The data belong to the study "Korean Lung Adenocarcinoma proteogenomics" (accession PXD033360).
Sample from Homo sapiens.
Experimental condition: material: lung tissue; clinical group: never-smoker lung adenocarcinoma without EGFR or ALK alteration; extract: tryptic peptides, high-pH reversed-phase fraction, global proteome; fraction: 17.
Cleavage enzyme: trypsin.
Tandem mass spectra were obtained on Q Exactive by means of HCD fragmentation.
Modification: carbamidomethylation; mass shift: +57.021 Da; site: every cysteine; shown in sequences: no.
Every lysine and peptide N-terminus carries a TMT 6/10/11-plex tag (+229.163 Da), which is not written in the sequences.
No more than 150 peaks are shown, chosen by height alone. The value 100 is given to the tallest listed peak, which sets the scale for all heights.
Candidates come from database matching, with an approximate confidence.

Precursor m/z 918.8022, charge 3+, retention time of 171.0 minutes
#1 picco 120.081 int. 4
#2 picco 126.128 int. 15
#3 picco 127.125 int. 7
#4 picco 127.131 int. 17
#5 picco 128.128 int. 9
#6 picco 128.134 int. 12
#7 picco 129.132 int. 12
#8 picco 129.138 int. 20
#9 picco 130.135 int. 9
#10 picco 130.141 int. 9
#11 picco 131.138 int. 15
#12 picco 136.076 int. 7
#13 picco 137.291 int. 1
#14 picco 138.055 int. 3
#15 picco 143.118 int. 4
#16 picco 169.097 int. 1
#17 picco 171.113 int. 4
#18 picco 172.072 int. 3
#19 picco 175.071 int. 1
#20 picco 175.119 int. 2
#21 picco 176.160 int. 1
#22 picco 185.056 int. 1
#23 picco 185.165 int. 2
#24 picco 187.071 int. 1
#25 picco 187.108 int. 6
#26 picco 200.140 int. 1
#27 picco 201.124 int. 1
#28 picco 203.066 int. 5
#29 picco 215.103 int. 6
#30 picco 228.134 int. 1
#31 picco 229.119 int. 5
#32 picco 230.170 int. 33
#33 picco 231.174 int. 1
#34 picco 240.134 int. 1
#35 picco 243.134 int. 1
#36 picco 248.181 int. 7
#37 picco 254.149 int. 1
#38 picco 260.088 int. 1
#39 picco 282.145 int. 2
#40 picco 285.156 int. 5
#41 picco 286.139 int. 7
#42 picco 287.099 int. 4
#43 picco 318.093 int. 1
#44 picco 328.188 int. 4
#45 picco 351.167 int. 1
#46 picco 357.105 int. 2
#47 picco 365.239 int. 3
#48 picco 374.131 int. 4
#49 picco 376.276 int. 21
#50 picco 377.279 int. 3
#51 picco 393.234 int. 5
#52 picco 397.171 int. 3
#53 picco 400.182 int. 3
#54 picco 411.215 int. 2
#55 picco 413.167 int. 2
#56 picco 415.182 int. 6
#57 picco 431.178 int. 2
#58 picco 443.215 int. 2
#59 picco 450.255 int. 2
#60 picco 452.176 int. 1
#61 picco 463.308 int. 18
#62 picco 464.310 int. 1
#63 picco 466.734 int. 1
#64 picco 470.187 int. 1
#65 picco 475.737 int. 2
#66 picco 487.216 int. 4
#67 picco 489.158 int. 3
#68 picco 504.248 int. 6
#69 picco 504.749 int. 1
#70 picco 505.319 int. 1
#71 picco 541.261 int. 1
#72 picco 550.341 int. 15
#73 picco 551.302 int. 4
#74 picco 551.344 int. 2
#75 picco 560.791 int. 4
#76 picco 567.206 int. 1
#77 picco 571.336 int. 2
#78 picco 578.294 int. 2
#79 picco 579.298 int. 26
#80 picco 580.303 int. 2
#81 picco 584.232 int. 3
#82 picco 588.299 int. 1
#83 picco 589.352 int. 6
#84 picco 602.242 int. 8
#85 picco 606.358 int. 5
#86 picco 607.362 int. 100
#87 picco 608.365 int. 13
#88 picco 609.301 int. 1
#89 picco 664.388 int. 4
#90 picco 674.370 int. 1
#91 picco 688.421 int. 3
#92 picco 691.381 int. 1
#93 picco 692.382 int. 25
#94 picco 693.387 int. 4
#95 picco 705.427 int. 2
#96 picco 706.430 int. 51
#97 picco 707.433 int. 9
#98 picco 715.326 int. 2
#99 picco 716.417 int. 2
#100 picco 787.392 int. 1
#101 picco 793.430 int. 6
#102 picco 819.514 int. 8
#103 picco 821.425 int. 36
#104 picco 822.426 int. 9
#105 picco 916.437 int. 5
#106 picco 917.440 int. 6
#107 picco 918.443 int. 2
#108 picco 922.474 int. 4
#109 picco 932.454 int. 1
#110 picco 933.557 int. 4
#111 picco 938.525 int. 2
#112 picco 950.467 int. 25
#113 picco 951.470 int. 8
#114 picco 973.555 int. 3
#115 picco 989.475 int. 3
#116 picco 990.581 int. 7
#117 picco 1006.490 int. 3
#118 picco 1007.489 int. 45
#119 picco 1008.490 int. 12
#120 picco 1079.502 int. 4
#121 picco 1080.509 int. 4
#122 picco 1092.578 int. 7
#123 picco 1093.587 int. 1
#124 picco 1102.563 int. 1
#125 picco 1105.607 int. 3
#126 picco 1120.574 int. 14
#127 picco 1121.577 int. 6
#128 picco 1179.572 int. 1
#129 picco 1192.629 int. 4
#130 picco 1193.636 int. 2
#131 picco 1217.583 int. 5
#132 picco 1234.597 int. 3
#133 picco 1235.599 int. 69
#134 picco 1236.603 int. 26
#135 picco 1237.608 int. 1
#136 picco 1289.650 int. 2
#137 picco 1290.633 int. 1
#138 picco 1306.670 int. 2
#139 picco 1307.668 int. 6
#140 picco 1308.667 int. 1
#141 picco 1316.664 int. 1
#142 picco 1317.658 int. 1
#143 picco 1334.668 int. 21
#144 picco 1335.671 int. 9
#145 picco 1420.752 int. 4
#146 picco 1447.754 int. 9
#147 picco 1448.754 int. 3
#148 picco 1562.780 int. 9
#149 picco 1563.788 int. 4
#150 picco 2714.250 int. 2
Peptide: YGELEEGIDVLDSDGNLVGSSK (0.90)
Molecular formula: C113[13C]8H194N26[15N]2O44 | Precursor mass error: -6.0 ppm | Intensity explained: 88% | Bond coverage: 21 of 21 | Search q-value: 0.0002 | Measured neutral mass: 2753.385 Da
Labelled peaks:
m/z 607.362: y4
m/z 1235.599: b9
m/z 706.430: y5
m/z 1007.489: b7
m/z 821.425: b5
m/z 230.170: whole tag
m/z 1236.603: b9 M+1
m/z 579.298: b3
m/z 950.467: b6
m/z 692.382: b4
m/z 376.276: y1
m/z 1334.668: b10
m/z 129.138: reporter
m/z 463.308: y2
m/z 127.131: reporter
m/z 550.341: y3
m/z 131.138: reporter
m/z 126.128: reporter
m/z 1120.574: b8
m/z 608.365: y4 M+1
m/z 128.134: reporter
m/z 129.132: reporter
m/z 1008.490: b7 M+1
m/z 130.141: reporter
m/z 707.433: y5 M+1
m/z 1335.671: b10 M+1
m/z 1447.754: b11
m/z 128.128: reporter
m/z 1562.780: b12
m/z 130.135: reporter
m/z 822.426: b5 M+1
m/z 951.470: b6 M+1
m/z 819.514: y6
m/z 990.581: y8
m/z 286.139: int(GID)
m/z 136.076: imm Y
m/z 1092.578: a8
m/z 127.125: reporter
m/z 415.182: int(EGID)
m/z 1307.668: y11
m/z 187.108: int(DV-CO)
m/z 589.352: y4-H2O
m/z 215.103: int(DV)
m/z 1121.577: b8 M+1
m/z 793.430: a5
m/z 229.119: int(ID)
m/z 1217.583: b9-H2O
m/z 393.234: b1
m/z 285.156: int(GNL)
m/z 203.066: int(DS)
m/z 693.387: b4 M+1
m/z 287.099: int(DGN)
m/z 933.557: y7
m/z 1192.629: y10
m/z 922.474: a6
m/z 664.388: a4
m/z 171.113: int(GI)
m/z 374.131: int(SDGN)
m/z 551.302: a3
m/z 1420.752: y12
m/z 328.188: int(IDV)
m/z 143.118: int(GI-CO)
m/z 1563.788: b12 M+1
m/z 365.239: a1
m/z 989.475: b7-H2O
m/z 377.279: y1 M+1
m/z 400.182: int(DGNL)
m/z 1105.607: y9
m/z 1448.754: b11 M+1
m/z 172.072: int(GN)
m/z 688.421: y5-H2O
m/z 973.555: y8-NH3
m/z 450.255: b2
m/z 443.215: int(DVLD)
m/z 551.344: y3 M+1
m/z 431.178: int(LDSD)
m/z 580.303: b3 M+1
m/z 1193.636: y10 M+1
m/z 1289.650: y11-H2O
m/z 1306.670: a10
m/z 201.124: int(ID-CO)
m/z 932.454: b6-H2O
m/z 674.370: b4-H2O
m/z 1308.667: y11 M+1
m/z 228.134: int(NL)
m/z 1237.608: b9 M+2
m/z 1093.587: a8 M+1
m/z 1290.633: y11-NH3
m/z 175.071: int(SS)
m/z 185.056: int(DS-H2O)
m/z 231.174: whole tag M+1
m/z 1102.563: b8-H2O
m/z 318.093: int(DSD)
m/z 1316.664: b10-H2O
m/z 260.088: int(SDG)
m/z 200.140: int(NL-CO)
m/z 187.071: int(GE)
m/z 1317.658: b10-H2O M+1
m/z 243.134: int(EL)
m/z 464.310: y2 M+1